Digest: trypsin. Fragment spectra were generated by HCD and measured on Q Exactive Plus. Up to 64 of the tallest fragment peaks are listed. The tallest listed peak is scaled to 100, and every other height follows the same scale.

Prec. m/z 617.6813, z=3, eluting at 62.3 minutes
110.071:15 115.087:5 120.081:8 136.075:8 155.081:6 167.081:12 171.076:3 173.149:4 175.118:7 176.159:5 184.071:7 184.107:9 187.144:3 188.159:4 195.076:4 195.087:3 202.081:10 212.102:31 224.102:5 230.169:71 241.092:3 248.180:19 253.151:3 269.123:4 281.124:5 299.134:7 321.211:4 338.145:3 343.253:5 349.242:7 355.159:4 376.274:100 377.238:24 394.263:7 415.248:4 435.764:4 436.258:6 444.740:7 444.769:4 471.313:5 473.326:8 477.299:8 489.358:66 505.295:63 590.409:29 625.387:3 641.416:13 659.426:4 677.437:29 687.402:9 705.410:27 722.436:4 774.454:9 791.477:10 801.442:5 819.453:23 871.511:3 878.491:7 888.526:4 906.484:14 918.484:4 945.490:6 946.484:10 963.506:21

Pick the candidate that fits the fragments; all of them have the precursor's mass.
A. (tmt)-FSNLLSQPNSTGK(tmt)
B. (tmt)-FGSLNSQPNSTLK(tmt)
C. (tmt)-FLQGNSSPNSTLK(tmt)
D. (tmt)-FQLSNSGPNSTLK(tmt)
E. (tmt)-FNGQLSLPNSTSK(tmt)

Choice D, (tmt)-FQLSNSGPNSTLK(tmt). A count of matched b and y ions gives 2 for A, 9 for B, 9 for C, 13 for D and 2 for E.

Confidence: 0.99
Peak assignments: 376.27: y1, 230.17: cleaved tag, 489.36: y2, 505.30: b2, 212.10: int. PN, 677.44: y4, 590.41: y3, 705.41: b4, 377.24: b1, 819.45: b5, 963.51: b7, 906.48: b6, 202.08: int. SN, 946.48: b7-NH3, 791.48: y5, 687.40: b4-H2O, 774.45: y5-NH3, 184.11: int. PN-CO, 120.08: imm(F), 477.30: a2, 184.07: int. SN-H2O, 299.13: int. PNS, 878.49: a6, 349.24: a1, 155.08: int. GP, 945.49: b7-H2O, 436.26: y6-NH3^2, 281.12: int. PNS-H2O, 801.44: b5-H2O, 269.12: int. GPN, 659.43: y4-H2O, 888.53: y6, 444.77: y6^2, 435.76: y6-H2O^2, 871.51: y6-NH3